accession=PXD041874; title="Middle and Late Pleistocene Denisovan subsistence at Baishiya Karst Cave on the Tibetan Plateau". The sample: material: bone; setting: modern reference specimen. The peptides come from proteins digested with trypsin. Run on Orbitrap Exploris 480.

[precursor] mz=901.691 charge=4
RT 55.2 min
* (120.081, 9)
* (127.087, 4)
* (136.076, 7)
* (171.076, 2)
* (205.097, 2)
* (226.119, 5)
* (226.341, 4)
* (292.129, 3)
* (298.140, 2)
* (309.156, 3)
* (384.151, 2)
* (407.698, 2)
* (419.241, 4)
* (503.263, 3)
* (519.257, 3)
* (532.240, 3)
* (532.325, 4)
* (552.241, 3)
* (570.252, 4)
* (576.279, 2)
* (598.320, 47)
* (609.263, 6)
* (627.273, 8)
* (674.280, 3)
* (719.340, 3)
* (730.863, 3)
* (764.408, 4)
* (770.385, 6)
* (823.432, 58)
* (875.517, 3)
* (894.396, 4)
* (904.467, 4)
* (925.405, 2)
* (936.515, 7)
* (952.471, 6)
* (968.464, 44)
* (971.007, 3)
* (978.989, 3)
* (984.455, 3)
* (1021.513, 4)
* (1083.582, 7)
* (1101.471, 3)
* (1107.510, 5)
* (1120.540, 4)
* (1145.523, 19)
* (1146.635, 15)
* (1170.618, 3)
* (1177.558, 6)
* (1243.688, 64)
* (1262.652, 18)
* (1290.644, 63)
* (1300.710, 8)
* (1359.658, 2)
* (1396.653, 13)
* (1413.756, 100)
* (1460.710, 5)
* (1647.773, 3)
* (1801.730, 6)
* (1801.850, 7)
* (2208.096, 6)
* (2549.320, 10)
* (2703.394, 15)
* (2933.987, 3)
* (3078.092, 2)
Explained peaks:
| m/z | ion |
|---|---|
| 598.320 | y5 |
| 823.432 | y7 +PQ |
| 936.515 | y8 +L |
| 1083.582 | y9 +F |
| 1170.618 | y10 +S |
| 978.989 | y18++ |
| 2208.096 | y21 +PPG |
| 570.252 | b7 |
| 627.273 | b8 +G |
| 894.396 | b11 +PP[Oxidation]G |
| 1145.523 | b14 +PPG |
| 1396.653 | b17 +PPG |
| 1647.773 | b20 +PPG |
| 384.151 | b5-H2O |
| 552.241 | b7-H2O |
| 609.263 | b8-H2O |
| 226.119 | int AGP |
| 309.156 | int GPPG |
| 503.263 | int PPGPPG |
| 519.257 | int PP[Oxidation]GPPG |
| 120.081 | Imm-F |
| 136.076 | Imm-Y |
Possible identities:
- TGDAGPAGPP[Oxidation]GPPGPPGPPGPPSGGYDLSFLPQPPQEK: 35%
Observed mass: 3602.735 Da